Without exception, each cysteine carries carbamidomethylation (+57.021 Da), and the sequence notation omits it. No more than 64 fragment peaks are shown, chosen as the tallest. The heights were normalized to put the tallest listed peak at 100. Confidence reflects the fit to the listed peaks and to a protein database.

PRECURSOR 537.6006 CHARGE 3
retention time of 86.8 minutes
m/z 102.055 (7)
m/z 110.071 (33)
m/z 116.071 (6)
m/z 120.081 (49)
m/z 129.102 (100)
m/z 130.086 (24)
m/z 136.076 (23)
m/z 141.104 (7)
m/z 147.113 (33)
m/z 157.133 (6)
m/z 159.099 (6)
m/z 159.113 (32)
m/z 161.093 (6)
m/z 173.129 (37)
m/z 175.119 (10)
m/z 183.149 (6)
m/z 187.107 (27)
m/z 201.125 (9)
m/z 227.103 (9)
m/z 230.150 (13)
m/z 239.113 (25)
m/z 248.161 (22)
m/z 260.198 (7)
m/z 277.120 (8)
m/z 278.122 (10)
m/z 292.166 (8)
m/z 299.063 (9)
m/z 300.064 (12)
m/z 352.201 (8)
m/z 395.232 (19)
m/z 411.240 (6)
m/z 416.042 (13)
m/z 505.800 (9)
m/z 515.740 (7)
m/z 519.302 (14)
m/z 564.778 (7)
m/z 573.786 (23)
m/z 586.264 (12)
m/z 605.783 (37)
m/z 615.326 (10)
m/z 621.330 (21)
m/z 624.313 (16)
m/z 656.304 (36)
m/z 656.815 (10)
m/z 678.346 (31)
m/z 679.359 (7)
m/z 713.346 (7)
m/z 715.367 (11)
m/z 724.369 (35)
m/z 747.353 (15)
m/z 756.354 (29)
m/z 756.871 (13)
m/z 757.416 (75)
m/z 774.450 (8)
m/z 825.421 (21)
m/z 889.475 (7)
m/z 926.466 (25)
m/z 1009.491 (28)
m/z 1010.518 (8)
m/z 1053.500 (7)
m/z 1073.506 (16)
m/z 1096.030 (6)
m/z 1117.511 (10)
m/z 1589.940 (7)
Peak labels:
y1 147.113
y2 248.161
y3 395.232
y5 621.330
y6 678.346
y7 825.421
y8 926.466
y9 1073.506
y10(2+) 605.783
y11(2+) 656.304
y13(2+) 756.354
b2 187.107
y1-H2O 129.102
y1-NH3 130.086
y2-H2O 230.150
y2-NH3(2+) 116.071
y10-CH4SO(2+) 573.786
y13-CH4SO(2+) 724.369
y13-H2O(2+) 747.353
a2 159.113
internal-SI-CO 173.129
internal-SI 201.125
internal-PE 227.103
internal-TH 239.113
internal-EF 277.120
internal-ITH 352.201
immonium E 102.055
immonium H 110.071
immonium F 120.081
Putative peptide: VSITHM[Oxidation]TFGPEFTK (98%)
Modified residues: oxidation on M6 | Molecular formula: C73H111N17O22S | Monoisotopic mass: 1609.7810 Da | Mass error: -0.7 ppm | Matched intensity: 65% | Cleavages seen: 12 of 13 | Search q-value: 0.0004 | Source protein: Prohibitin-1 (PHB1, P40961) | Location: 170-183 | Species: Saccharomyces cerevisiae | Measured neutral mass: 1609.780 Da | Peptide ends: one end was not made by the enzyme | Order not shown by the fragments: P10-E11

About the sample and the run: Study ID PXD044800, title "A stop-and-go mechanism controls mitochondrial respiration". organism=Saccharomyces cerevisiae. Mitochondria solubilised in digitonin for blue-native PAGE slices, or in Laemmli buffer for SDS-PAGE sections; in-gel tryptic digestion; nano-LC C18 reversed phase; Orbitrap Exploris 480, positive mode, data-dependent HCD MS/MS, label-free. Sample conditions: material: mitochondria. The digesting enzyme was trypsin. Mass spectrometer: Orbitrap Exploris 480.